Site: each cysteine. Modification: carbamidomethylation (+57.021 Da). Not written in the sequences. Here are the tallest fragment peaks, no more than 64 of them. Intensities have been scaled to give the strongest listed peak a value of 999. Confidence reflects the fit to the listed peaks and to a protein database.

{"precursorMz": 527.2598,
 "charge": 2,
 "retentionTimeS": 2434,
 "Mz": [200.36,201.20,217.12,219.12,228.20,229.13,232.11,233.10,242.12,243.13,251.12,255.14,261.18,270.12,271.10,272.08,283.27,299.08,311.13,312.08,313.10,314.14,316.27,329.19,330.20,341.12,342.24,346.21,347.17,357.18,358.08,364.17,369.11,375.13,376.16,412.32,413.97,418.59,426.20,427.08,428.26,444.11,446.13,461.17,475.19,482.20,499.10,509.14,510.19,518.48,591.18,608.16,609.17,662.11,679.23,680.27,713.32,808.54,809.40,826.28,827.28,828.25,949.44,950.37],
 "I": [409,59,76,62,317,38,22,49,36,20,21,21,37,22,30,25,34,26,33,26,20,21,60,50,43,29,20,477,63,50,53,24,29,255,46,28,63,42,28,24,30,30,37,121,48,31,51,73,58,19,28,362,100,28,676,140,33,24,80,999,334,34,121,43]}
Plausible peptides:
- NLFAFDGNR [99%]
Modified residues: none
Calculated mass: 1052.5039 Da
Share of listed intensity explained: 67%
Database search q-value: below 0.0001
Species: Bacillus subtilis
Precursor neutral mass: 1052.505 Da
Residues the ladder does not order: N1-L2, G7-R9
Peak labels: b2 at 228.20, y2-H2O at 271.10, y3-NH3 at 329.19, y3 at 346.21, b3-H2O at 357.18, b3-NH3 at 358.08, b3 at 375.13, b3 M+1 at 376.16, b4-H2O at 428.26, y4-NH3 at 444.11, b4 at 446.13, y4 at 461.17, y5-NH3 at 591.18, y5 at 608.16, y5 M+1 at 609.17, y6 at 679.23, y6 M+1 at 680.27, y7-NH3 at 809.40, y7 at 826.28, y7 M+1 at 827.28

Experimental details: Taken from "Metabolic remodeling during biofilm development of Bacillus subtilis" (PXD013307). The origin of the sample is Bacillus subtilis subsp. subtilis NCIB 3610 = ATCC 6051 = DSM 10. The sample: strain: NCIB 3610; material: pellicle biofilm cells; time: 32 h. The proteins had been digested by trypsin. Method used for fragmentation: HCD. Expect fragment mass errors of up to 0.5 m/z.